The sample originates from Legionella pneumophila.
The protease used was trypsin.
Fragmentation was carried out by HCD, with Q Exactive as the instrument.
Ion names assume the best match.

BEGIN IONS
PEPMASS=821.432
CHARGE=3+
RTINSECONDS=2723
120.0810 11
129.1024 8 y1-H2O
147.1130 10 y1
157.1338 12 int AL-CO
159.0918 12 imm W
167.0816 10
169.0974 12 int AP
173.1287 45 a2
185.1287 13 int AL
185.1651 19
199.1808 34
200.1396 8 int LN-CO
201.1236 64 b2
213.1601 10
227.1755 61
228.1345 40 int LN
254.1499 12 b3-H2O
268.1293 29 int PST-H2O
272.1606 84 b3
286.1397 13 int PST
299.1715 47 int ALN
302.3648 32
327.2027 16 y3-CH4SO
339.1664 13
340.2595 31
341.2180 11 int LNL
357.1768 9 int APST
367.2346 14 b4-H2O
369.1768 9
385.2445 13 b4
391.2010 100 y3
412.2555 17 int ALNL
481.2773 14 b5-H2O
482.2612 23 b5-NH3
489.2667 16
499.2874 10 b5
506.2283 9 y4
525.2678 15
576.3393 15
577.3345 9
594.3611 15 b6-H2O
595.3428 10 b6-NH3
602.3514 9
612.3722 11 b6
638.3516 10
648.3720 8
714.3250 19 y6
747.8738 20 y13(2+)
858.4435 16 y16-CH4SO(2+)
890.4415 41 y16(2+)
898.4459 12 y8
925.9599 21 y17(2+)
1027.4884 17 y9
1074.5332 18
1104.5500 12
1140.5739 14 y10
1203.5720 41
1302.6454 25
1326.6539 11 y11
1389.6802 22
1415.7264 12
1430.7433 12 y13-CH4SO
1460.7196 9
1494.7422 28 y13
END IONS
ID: TVALNLAPSTPAWLEAIHADPM(ox)K - 99%
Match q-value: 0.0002 | Protein match: Protein translocase subunit SecD (secD, A0A128WSD9) | Protein positions: 99-121 | Organism: Legionella pneumophila | Neutral mass: 2461.274 Da | Cleavage: one end was not made by the enzyme